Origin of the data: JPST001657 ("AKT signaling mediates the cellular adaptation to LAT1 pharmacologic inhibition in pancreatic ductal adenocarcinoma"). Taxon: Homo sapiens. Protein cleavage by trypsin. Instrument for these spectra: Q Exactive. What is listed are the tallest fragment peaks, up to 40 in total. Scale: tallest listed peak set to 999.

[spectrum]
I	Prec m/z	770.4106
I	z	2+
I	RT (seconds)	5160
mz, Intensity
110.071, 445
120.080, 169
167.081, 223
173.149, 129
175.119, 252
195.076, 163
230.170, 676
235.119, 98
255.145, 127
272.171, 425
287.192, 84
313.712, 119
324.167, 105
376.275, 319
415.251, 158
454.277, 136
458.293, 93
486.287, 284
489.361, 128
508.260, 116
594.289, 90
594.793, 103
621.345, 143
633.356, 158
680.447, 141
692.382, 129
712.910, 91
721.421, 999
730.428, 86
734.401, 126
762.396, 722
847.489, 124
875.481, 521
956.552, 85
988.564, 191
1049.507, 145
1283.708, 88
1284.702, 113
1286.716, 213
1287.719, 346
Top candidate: (tmt)-GQAFELILS(ph)PR
Match confidence: 0.99
Other contenders: none
Mods: a TMT 6/10/11-plex tag on the N-terminus and phosphorylation on S9 | Precursor mass error: +0.4 ppm | Cleavages seen: 9 of 10 | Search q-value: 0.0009 | Species: Homo sapiens | Measured neutral mass: 1538.807 Da | Stretches of unproven order: L8-S9
Matched peaks: immonium F at 120.080; y1 at 175.119; tag ion at 230.170; y2-NH3 at 255.145; y2 at 272.171; b1 at 287.192; y5-H2O^2+ at 324.167; b2 at 415.251; y4-H3PO4 at 454.277; a3 at 458.293; b3 at 486.287; b4 at 633.356; y6-H3PO4 at 680.447; prec-H3PO4^2+ at 721.421; a5 at 734.401; b5 at 762.396; a6 at 847.489; b6 at 875.481; y8-H3PO4 at 956.552; b7 at 988.564